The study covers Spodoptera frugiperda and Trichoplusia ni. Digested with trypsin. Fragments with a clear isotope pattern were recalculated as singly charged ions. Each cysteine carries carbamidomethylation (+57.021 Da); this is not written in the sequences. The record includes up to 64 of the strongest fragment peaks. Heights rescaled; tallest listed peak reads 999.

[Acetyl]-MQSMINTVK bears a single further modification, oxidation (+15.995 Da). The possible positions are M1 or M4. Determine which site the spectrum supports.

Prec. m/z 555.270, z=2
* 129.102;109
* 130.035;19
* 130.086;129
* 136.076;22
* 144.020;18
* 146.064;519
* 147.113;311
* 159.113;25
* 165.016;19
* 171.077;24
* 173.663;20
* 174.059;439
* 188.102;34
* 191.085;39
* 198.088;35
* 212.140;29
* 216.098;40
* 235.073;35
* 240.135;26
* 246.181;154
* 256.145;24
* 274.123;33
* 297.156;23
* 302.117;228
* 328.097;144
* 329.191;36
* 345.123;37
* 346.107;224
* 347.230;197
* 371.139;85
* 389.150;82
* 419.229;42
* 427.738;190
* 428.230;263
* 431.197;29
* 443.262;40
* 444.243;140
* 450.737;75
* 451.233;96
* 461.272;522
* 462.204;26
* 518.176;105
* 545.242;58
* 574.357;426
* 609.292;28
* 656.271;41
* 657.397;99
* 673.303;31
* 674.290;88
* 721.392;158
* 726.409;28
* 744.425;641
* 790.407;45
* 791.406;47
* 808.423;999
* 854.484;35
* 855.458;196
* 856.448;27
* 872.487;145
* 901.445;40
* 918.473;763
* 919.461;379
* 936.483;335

M4 bears the modification, and the peptide is [Acetyl]-MQSM[Oxidation]INTVK. A fit to b1 at 174.059, y7 at 808.423 and y8 at 936.483 is obtained with M4 and not with M1.

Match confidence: 0.99
Peak annotations:
| m/z | ion |
|---|---|
| 147.11 | y1 |
| 246.18 | y2 |
| 347.23 | y3 |
| 461.27 | y4 |
| 574.36 | y5 |
| 721.39 | y6 |
| 808.42 | y7 |
| 936.48 | y8 |
| 174.06 | b1 |
| 302.12 | b2 |
| 389.15 | b3 |
| 129.10 | y1-H2O |
| 130.09 | y1-NH3 |
| 443.26 | y4-H2O |
| 444.24 | y4-NH3 |
| 657.40 | y6-CH4SO |
| 744.43 | y7-CH4SO |
| 790.41 | y7-H2O |
| 872.49 | y8-CH4SO |
| 918.47 | y8-H2O |
| 919.46 | y8-NH3 |
| 371.14 | b3-H2O |
| 518.18 | b4-H2O |
| 146.06 | a1 |
| 274.12 | a2 |
| 188.10 | int. QS-CO |
| 198.09 | int. QS-H2O |
| 216.10 | int. QS |
| 235.07 | int. SM[Oxidation] |
| 462.20 | int. SM[Oxidation]IN |